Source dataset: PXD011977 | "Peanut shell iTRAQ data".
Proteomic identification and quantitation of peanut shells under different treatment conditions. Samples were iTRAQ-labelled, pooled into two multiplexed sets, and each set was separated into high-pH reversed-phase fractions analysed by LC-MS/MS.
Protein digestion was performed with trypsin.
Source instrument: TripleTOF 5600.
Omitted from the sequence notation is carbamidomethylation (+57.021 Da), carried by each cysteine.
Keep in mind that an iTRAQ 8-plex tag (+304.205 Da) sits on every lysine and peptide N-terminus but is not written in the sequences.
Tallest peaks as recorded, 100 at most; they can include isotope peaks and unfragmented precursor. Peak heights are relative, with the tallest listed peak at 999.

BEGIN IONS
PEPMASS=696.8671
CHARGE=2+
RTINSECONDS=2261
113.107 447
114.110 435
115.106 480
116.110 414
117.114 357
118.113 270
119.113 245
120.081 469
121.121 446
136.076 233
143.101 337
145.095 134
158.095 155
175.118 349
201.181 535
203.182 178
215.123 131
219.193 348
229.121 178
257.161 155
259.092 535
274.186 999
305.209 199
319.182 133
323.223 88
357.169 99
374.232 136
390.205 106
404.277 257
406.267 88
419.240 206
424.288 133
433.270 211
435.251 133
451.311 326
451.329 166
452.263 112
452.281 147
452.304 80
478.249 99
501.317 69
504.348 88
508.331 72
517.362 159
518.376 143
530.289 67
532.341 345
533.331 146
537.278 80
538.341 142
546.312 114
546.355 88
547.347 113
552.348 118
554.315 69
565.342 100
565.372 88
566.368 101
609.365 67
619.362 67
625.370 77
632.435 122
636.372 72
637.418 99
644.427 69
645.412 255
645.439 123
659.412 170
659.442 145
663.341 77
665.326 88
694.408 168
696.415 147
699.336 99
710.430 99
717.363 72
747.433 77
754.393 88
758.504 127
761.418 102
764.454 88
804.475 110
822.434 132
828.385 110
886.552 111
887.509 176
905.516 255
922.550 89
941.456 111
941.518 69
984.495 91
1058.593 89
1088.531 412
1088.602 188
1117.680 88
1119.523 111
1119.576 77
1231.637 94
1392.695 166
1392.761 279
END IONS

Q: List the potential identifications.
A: FIEFYDVR (0.98)

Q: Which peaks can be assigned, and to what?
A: 113.107 = reporter, 114.110 = reporter, 115.106 = reporter, 116.110 = reporter, 117.114 = reporter, 118.113 = reporter, 119.113 = reporter, 121.121 = reporter, 136.076 = immonium Y, 158.095 = y1-NH3, 175.118 = y1, 257.161 = y2-NH3, 274.186 = y2, 424.288 = a1, 452.281 = b1, 547.347 = b2-H2O, 565.372 = b2, 694.408 = b3, 699.336 = y5, 828.385 = y6, 941.456 = y7, 1119.576 = b6

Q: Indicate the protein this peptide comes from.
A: Protein MEI2-like (Ahy_B03g061651, A0A444ZRN0), residues 399 to 406 (other genes whose proteins hold it: 9).